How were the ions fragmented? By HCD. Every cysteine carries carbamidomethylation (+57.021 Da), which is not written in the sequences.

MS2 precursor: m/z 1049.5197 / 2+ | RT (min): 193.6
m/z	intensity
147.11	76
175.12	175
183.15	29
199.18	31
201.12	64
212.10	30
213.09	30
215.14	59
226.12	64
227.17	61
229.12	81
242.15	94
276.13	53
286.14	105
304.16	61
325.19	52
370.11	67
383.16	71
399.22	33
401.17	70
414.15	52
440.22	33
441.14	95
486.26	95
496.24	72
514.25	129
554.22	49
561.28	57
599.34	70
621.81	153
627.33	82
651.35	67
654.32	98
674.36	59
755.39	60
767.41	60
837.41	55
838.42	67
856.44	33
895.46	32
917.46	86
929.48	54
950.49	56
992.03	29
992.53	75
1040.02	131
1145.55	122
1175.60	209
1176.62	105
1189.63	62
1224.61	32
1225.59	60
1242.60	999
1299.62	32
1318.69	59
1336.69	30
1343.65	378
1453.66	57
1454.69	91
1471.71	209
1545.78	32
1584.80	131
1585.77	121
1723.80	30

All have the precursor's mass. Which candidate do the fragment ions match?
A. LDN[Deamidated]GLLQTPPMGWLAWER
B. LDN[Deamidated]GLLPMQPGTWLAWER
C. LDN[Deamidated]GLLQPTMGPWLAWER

Option: A; peptide: LDN[Deamidated]GLLQTPPMGWLAWER.

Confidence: high
Explained peaks:
175.12	y1
199.18	int LL-CO
201.12	a2
227.17	int LL
229.12	b2
242.15	int LQ
286.14	int N[Deamidated]GL
304.16	y2
383.16	b4-H2O
399.22	int N[Deamidated]GLL
401.17	b4
486.26	a5
496.24	b5-H2O
514.25	b5
561.28	y4
599.34	a6
621.81	y10 2+
627.33	b6
674.36	y5
755.39	b7
838.42	b8-H2O
856.44	b8
917.46	y7
1145.55	y9
1225.59	y10-NH3
1242.60	y10
1343.65	y11
1454.69	y12-NH3
1471.71	y12
1584.80	y13